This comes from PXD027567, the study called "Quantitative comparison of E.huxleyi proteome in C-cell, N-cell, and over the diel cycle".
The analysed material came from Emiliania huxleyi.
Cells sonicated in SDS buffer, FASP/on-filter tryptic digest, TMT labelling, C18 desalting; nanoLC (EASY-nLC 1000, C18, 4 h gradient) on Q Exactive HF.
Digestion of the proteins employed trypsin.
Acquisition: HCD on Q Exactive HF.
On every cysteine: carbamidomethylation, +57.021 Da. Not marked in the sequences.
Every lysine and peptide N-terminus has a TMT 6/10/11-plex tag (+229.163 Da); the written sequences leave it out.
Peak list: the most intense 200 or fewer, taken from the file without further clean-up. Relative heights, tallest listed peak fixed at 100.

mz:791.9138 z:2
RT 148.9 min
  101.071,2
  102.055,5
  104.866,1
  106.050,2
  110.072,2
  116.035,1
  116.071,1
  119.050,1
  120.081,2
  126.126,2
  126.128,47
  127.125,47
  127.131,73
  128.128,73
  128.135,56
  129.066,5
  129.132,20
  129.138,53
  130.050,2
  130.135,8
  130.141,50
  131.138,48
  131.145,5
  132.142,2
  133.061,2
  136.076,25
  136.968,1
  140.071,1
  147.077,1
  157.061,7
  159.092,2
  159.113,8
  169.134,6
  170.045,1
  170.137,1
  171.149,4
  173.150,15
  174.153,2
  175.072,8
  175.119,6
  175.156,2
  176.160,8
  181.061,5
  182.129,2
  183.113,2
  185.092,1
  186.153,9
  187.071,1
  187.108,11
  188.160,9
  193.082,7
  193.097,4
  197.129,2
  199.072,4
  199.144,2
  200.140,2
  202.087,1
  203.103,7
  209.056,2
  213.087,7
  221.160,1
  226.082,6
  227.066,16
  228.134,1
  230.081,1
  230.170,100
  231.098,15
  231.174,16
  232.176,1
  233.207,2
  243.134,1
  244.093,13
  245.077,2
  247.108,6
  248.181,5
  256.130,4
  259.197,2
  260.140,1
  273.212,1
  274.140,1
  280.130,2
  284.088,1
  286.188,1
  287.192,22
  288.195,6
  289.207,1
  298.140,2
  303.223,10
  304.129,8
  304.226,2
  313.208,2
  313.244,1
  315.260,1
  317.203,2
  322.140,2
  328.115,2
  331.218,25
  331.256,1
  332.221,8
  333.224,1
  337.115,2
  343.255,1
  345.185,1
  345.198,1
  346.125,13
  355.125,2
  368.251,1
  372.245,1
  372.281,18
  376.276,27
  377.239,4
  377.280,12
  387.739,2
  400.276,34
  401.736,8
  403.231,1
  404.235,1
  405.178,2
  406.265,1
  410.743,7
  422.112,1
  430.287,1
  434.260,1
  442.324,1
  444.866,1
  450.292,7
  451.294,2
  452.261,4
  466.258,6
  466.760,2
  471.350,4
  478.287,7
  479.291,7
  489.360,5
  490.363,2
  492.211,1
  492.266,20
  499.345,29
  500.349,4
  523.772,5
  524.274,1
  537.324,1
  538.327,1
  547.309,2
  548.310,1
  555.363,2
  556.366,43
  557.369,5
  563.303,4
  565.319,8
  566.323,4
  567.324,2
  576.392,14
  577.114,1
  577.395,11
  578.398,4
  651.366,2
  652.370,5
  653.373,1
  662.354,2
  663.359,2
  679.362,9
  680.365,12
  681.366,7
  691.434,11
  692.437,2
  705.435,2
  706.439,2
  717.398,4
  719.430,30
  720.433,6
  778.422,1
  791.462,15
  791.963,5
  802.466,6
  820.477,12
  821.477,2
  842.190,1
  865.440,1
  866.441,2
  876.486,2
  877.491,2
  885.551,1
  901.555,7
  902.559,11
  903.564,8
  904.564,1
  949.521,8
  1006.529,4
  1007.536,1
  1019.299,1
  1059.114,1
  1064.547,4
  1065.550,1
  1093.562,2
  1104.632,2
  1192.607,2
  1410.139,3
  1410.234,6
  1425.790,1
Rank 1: GIVGYTEDQVVSS
Assignment confidence: 0.99
Mods: only the fixed ones; Formula: C66[13C]4H112N15[15N]O25; Mass error: +2.6 ppm; Explained intensity: 60%; Bonds covered: 11 of 12; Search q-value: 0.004; Protein's organism: Emiliania huxleyi; Termini: one end was not made by the enzyme
Ion assignments: whole tag 230.170, reporter 127.131, reporter 128.128, reporter 128.135, reporter 129.138, reporter 130.141, reporter 131.138, reporter 127.125, reporter 126.128, b4 556.366, b2 400.276, b5 719.430, b3 499.345, Y immonium 136.076, b1 287.192, reporter 129.132, a2 372.281, whole tag isotope 231.174, int TED 346.125, b6 820.477, a5 691.434, y2-H2O 175.072, int GYT-H2O 304.129, b7 949.521, reporter 130.135, y2 193.082, b6-H2O 802.466, b5 isotope 720.433, b1 isotope 288.195, E immonium 102.055, reporter 131.145, b4 isotope 557.369, b3 isotope 500.349, b8 1064.547, a3 471.350, a1 259.197, reporter isotope 132.142, a5 isotope 692.437, b6 isotope 821.477, b9 1192.607, reporter 126.126, int TED-H2O 328.115, Q immonium 101.071, int GYT 322.140, y1 106.050, y3-H2O 274.140, b8 isotope 1065.550, whole tag 2nd isotope 232.176